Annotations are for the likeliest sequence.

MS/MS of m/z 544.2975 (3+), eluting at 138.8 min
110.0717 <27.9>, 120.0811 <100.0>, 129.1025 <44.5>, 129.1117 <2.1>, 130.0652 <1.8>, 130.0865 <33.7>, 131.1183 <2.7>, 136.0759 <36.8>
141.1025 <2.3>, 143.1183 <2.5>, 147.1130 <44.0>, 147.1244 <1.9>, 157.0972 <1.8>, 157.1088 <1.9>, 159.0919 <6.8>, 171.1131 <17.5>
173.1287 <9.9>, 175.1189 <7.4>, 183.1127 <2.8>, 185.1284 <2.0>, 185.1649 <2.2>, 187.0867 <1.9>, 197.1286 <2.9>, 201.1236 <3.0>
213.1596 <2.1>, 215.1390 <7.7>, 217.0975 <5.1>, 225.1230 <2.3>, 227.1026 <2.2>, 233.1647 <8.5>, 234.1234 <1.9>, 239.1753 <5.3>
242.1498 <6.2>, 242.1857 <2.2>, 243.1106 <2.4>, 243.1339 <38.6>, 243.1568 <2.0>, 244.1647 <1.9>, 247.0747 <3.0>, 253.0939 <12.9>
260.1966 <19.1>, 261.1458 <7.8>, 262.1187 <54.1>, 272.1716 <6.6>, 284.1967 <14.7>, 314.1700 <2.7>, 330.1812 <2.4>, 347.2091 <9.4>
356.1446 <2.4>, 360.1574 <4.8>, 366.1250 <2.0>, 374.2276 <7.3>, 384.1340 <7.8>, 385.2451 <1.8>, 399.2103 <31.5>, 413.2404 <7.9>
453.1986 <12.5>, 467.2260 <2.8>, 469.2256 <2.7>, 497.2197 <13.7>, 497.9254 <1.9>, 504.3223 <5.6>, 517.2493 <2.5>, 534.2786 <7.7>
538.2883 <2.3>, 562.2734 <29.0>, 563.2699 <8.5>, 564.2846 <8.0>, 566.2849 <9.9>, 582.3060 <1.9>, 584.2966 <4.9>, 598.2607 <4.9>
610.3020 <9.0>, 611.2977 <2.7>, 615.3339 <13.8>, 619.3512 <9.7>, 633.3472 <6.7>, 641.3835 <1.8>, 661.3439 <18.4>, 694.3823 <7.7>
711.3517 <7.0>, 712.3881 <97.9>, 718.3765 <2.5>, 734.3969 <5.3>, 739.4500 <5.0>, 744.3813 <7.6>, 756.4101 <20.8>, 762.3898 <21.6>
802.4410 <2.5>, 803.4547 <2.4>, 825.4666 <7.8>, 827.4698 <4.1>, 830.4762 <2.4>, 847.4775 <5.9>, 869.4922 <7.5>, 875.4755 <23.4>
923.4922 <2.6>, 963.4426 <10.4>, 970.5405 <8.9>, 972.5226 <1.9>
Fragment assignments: [(147.1130, "y1 +K"), (260.1966, "y2 +L"), (504.3223, "y4 +MI"), (619.3512, "y5 +D"), (756.4101, "y6 +H"), (869.4922, "y7 +L"), (970.5405, "y8 +T"), (399.2103, "b3 +RNQ"), (562.2734, "b4 +Y"), (661.3439, "b5 +V"), (762.3898, "b6 +T"), (875.4755, "b7 +L"), (564.2846, "b9++ +HD"), (129.1025, "y1-H2O"), (130.0865, "y1-NH3"), (242.1857, "y2-H2O"), (744.3813, "b6-H2O"), (129.1117, "a1"), (243.1568, "a2"), (534.2786, "a4"), (633.3472, "a5"), (734.3969, "a6"), (847.4775, "a7"), (538.2883, "prec-H2O+++"), (360.1574, "internal DMI"), (384.1340, "internal HDM"), (467.2260, "internal TLHD"), (497.2197, "internal LHDM"), (110.0717, "Imm-H"), (136.0759, "Imm-Y")]
Leading candidate: RNQYVTLHDMILK (confidence 0.99)
Modifications: none
Chemical formula: C72H119N21O20S
Monoisotopic mass: 1629.8661 Da
Precursor error: +2.8 ppm
Intensity explained: 43%
Bond coverage: 9 of 12
Protein match: Proteasome activator complex subunit 3 (PSME3, P61289)
Taxon: Homo sapiens
Precursor neutral mass: 1629.871 Da
Order not fixed by the main ion series: R1-Q3, M10-I11

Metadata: Sample species: Homo sapiens. The sample: strain: HEK293T; material: cells; method: Q Exactive, data-dependent MS/MS. The technique used to fragment the peptides was HCD.